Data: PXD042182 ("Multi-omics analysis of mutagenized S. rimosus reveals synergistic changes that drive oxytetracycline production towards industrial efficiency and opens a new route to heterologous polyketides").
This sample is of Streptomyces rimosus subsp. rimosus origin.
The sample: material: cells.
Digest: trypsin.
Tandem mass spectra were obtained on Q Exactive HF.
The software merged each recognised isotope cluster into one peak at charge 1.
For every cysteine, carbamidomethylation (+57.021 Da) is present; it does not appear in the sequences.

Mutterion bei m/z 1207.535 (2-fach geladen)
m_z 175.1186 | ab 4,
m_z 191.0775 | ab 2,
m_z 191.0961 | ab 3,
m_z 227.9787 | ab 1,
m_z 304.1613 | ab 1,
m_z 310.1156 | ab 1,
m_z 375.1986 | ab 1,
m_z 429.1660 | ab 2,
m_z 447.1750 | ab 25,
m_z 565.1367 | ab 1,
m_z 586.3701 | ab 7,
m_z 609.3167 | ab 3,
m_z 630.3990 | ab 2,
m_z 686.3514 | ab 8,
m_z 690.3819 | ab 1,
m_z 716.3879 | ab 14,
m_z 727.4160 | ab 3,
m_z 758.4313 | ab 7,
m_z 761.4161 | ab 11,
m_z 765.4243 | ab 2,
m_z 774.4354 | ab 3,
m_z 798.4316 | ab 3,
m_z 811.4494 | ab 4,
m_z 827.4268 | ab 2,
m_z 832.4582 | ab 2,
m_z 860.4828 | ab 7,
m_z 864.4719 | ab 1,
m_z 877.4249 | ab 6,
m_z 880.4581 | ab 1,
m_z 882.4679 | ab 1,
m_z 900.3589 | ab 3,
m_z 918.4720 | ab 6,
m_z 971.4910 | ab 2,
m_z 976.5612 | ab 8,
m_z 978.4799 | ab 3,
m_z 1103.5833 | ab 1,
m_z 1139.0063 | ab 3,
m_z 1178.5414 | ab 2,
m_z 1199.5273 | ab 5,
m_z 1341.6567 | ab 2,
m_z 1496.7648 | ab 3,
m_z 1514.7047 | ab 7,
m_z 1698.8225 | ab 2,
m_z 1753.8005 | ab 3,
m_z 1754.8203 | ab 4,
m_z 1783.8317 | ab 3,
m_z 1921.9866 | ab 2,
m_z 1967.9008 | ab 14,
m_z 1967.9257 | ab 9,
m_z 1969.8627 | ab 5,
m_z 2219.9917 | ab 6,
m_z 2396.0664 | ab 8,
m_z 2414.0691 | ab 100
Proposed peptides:
1) HGHDPSPGDHAQAETPGNPHAER, very strong, 99%
PTMs: none; Theoretical neutral mass: 2413.0544 Da; Cleavages seen: 12 of 22; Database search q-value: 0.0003; Protein: Xanthine dehydrogenase molybdenum-binding subunit (xdhA2, A0ABY3Z7N3); Position in protein: 531-553; Precursor neutral mass: 2413.055 Da
What each peak is:
  175.1186 y1
  304.1613 y2
  375.1986 y3
  609.3167 y5
  877.4249 y8
  978.4799 y9
  1178.5414 y11
  1514.7047 y14
  1783.8317 y17
  1967.9008 y19
  2219.9917 y21
  1139.0063 y22++
  447.1750 b4
  900.3589 b9
  429.1660 b4-H2O
  2414.0691 parent
  310.1156 GHD internal